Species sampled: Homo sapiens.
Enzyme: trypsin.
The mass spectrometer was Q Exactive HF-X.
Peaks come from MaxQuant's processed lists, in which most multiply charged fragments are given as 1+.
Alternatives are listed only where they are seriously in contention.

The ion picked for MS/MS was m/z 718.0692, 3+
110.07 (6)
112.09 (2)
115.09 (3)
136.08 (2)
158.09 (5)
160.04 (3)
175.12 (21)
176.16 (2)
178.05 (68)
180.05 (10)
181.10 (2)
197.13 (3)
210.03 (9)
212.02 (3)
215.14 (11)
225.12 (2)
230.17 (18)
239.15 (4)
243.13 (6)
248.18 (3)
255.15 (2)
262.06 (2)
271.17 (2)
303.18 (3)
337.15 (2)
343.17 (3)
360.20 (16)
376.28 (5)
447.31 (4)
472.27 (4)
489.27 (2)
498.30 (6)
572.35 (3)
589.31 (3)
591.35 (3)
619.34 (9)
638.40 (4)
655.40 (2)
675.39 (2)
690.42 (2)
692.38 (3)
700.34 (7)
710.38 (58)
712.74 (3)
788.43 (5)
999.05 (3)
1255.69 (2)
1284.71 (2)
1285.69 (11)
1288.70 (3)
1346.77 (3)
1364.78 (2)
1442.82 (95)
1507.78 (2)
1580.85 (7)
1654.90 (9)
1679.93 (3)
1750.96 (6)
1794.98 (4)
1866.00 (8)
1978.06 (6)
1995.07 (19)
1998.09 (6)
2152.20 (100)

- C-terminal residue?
  Arginine (R)

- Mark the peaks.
  175.12 is y1 | 572.35 is y5 | 788.43 is y7 | 1442.82 is y11 | 1654.90 is y13 | 243.13 is b2 | 498.30 is b4 | 710.38 is b6 | 1364.78 is b10 | 1580.85 is b12 | 1679.93 is b13 | 1750.96 is b14 | 158.09 is y1-NH3 | 271.17 is y2-NH3 | 225.12 is b2-H2O | 692.38 is b6-H2O | 1346.77 is b10-H2O | 215.14 is a2 | 2152.20 is prec | 655.40 is int(PK(+229.16)AE) | 112.09 is immonium R-NH3 | 230.17 is cleaved tag

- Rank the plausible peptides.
  1) EIVRPDPK(+229.16)AESEVANLR 99%

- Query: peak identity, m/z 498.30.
  The peak at m/z 498.30 is the ion b4, which here means the first 4 residues (EIVR), charge 1+.

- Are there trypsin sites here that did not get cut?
  1; cleavage was missed after K8.

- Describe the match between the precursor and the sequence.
  By calculation the m/z is 718.0690, which means an error of +0.3 ppm.